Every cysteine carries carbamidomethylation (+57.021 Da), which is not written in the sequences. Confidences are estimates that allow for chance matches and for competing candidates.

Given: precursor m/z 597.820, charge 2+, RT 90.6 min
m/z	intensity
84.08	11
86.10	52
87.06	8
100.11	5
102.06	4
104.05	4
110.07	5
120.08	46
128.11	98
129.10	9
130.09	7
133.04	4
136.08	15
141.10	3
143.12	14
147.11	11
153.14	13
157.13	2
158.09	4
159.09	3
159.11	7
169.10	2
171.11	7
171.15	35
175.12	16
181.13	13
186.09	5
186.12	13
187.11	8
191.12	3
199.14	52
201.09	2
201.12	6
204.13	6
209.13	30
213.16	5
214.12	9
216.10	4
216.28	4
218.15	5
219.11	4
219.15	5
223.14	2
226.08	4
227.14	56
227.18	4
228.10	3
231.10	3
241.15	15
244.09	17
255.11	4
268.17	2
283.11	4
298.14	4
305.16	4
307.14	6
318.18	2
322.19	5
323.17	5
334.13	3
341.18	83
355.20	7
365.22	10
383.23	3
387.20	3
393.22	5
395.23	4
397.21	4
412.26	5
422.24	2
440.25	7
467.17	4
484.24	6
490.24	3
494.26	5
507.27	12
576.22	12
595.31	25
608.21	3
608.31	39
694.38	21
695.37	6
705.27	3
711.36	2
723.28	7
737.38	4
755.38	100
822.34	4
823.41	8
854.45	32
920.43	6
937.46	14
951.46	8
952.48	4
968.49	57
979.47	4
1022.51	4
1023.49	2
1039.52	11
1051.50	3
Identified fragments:
755.38,y6
128.11,a1
341.18,b3
968.49,y8
227.14,b2
86.10,imm(L/I)
199.14,a2
120.08,imm(F)
608.31,y5
854.45,y7
209.13,b2-H2O
175.12,y1
186.12,internal-NV-CO
507.27,y4
1039.52,y9
214.12,internal-NV
87.06,imm(N)
440.25,b4
412.26,a4
186.09,internal-AN
323.17,b3-H2O
393.22,y3
322.19,y2
219.11,internal-AF
216.10,internal-TN
305.16,y2-NH3
1022.51,y9-NH3
158.09,y1-NH3
737.38,y6-H2O
490.24,y4-NH3
191.12,internal-AF-CO
422.24,b4-H2O
Peptide: [+42.0106]-IANVFTNAFR (0.75); alternatively something else (0.25)

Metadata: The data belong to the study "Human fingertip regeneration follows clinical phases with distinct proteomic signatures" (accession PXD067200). Species: Homo sapiens. Wound fluid proteins separated by gel; gel regions excised, reduced, alkylated, in-gel trypsin digested; retention time peptide standards spiked; nano-LC with trap column, 90 min gradient; Q Exactive HF data-dependent acquisition, label-free. Enzyme used for proteolysis: trypsin. Tandem mass spectra were obtained on Q Exactive HF.